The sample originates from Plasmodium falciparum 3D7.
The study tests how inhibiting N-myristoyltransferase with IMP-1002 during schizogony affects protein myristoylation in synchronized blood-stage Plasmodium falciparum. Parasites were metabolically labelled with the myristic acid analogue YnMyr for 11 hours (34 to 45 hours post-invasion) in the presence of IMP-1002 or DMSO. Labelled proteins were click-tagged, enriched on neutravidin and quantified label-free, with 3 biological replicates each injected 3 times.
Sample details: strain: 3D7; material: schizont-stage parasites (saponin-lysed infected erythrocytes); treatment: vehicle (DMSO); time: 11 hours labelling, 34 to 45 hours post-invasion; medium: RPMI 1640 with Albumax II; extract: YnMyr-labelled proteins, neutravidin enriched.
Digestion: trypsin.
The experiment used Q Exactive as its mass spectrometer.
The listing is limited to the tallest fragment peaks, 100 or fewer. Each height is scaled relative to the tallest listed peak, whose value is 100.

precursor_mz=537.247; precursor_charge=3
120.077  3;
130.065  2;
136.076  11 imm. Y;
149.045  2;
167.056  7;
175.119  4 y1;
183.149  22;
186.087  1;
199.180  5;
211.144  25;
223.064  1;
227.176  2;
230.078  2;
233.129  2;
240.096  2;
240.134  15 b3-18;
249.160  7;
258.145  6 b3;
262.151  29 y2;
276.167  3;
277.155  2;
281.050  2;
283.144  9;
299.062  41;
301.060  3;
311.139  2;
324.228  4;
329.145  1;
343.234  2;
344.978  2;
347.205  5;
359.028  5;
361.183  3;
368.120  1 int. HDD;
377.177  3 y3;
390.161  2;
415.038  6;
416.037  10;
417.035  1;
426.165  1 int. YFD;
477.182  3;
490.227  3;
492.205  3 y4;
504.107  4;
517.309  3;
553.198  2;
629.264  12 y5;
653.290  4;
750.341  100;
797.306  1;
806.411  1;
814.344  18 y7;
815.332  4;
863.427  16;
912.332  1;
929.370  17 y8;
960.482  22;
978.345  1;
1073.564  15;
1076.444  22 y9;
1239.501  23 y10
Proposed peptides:
1. GSLIYFDGQHDDSR, near certain
Mods: none; Species: Plasmodium falciparum; Observed mass: 1608.719 Da; Residues whose order the peaks leave open: G1-L3, G8-Q9
Likely co-fragmented peptide: IPLPYEGER (2+, m/z 537.29): b2 211.14, b3 324.23, y3 361.18, y4 490.23, y5 653.29, y6 750.34, y7 863.43, y8 960.48